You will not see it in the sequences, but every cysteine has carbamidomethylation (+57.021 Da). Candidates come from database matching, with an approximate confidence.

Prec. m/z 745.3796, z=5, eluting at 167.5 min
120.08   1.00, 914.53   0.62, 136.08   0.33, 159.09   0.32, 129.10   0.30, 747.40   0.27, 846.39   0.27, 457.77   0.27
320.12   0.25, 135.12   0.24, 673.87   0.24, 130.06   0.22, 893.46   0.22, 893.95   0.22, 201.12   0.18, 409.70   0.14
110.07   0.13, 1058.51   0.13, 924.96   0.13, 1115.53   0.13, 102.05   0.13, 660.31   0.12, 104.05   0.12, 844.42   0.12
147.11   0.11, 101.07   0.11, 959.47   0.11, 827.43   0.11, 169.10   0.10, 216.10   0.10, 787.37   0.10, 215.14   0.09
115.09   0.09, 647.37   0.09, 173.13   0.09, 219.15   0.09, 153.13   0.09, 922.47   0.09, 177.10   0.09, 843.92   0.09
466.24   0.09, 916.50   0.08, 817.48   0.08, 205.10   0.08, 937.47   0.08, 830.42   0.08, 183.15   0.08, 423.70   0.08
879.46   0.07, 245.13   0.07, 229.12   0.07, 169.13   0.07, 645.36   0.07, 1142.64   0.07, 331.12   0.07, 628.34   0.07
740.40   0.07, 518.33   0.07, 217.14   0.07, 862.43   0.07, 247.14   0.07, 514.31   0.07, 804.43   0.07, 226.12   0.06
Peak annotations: immonium Q 101.07; immonium E 102.05; immonium M 104.05; a2 115.09; immonium F 120.08; y1-H2O 129.10; y1 147.11; immonium W 159.09; int PA 169.10; int LS-CO 173.13; int FG-CO 177.10; int LS 201.12; int FG 205.10; int SQ 216.10; int DL 229.12; int GFD 320.12; int SEN 331.12; b7(2+) 423.70; y9(2+) 457.77; y10(2+) 514.31; y5 518.33; y12(2+) 645.36; y6 647.37; b6 660.31; y13(2+) 673.87; y14(2+) 747.40; b13(2+) 787.37; y15(2+) 804.43; y8 817.48; b14(2+) 843.92; b14(2+) 13C 844.42; b7 846.39; b15(2+) 893.46; y9 914.53; b8 959.47; b18(2+) 1058.51; b19(2+) 1115.53; y11 1142.64
Assignment: AAMRETWLSENQRLVSQDNFGFDLPAVEAATKK - almost certain, 99%
Modified residues: none
Molecular formula: C163H256N46O52S
Mass error: +2.5 ppm
Cleavages seen: 17 of 32
Source protein: Spectrin beta chain, non-erythrocytic 1 (SPTBN1, Q01082)
Residues: 431-463
Taxon: Homo sapiens
Residues whose order the peaks leave open: A1-T6, S9-R13, S16-D18, A26-V27, A29-K32

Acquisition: The analysed material came from Homo sapiens. The sample was digested using trypsin. Fragmentation mode: HCD.